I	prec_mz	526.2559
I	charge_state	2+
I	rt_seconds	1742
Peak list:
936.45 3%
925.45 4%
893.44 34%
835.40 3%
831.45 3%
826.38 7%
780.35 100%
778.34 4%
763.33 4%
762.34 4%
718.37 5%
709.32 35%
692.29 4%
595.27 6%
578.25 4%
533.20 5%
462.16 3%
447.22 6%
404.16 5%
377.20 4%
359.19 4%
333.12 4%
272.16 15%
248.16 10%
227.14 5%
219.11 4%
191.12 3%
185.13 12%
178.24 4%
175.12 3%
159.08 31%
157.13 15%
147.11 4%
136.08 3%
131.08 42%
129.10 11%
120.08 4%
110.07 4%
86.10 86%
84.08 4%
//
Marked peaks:
y1 +K	147.11
y2 +T	248.16
y3 +E	377.20
y4 +W(diox)	595.27
y5 +N	709.32
y6 +A	780.35
y7 +I	893.44
y7^2+	447.22
b2 +SA	159.08
b3 +I	272.16
y1-18	129.10
y3-18	359.19
y4-17	578.25
y5-17	692.29
y6-18	762.34
y6-17	763.33
a2	131.08
int(AI-28)	157.13
int(AI)	185.13
int(NW(diox))	333.12
int(ANW(diox))	404.16
int(NW(diox)E)	462.16
int(ANW(diox)E)	533.20
Imm-K-17	84.08
Imm-L/I	86.10
Ranked matches:
#1 SAIANW(diox)ETK, probability 0.90
Share of listed intensity explained: 88%
Backbone bonds with an ion: 7 of 8
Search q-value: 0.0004
Protein: Large ribosomal subunit protein uL22 (rplV, A0A0H5B632)
Location: 70-78
Protein's organism: Prevotella intermedia
Precursor neutral mass: 1050.497 Da
Residues whose order the peaks leave open: S1-A2

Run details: Sample origin: Prevotella intermedia ATCC 25611 = DSM 20706. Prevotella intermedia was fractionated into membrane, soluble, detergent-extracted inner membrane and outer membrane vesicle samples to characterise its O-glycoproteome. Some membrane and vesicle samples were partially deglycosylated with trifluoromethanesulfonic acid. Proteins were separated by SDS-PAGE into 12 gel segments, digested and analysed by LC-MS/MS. The sample: strain: ATCC 25611. The peptides result from digestion with trypsin. Instrument = Orbitrap Fusion Lumos.